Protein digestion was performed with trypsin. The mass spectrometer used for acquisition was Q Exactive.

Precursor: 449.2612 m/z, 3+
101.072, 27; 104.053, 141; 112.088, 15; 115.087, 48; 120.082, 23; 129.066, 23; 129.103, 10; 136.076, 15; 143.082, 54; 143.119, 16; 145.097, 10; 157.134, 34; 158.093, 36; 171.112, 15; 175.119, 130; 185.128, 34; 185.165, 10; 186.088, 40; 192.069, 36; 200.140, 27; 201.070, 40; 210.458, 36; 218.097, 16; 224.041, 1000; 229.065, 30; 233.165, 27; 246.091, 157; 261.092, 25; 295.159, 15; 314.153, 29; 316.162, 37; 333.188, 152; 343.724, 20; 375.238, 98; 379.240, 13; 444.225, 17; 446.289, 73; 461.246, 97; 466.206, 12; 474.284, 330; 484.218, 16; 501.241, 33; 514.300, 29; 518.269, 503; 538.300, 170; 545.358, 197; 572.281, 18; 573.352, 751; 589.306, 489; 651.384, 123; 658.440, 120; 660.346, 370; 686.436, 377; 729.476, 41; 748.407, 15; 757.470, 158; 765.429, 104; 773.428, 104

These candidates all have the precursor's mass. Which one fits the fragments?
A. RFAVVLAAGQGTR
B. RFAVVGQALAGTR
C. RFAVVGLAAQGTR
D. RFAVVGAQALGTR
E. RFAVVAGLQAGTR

Choice A (RFAVVLAAGQGTR). The b and y ions that match come to 14 for A, 5 for B, 6 for C, 5 for D and 5 for E.

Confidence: 99%
Interpreted peaks: immonium Q = 101.072; immonium R-NH3 = 112.088; int AA-CO = 115.087; immonium F = 120.082; int AG = 129.066; int AA = 143.082; int AV-CO = 143.119; int LA-CO = 157.134; y1-NH3 = 158.093; int AV = 171.112; y1 = 175.119; int LA = 185.128; int GQ = 186.088; y6++ = 295.159; y3-NH3 = 316.162; y3 = 333.188; b6++ = 343.724; b7++ = 379.240; y4-NH3 = 444.225; a4 = 446.289; y4 = 461.246; b4 = 474.284; y5-NH3 = 501.241; y5 = 518.269; a5 = 545.358; y6-NH3 = 572.281; b5 = 573.352; y6 = 589.306; a6 = 658.440; y7 = 660.346; b6 = 686.436; a7 = 729.476; b7 = 757.470; y8 = 773.428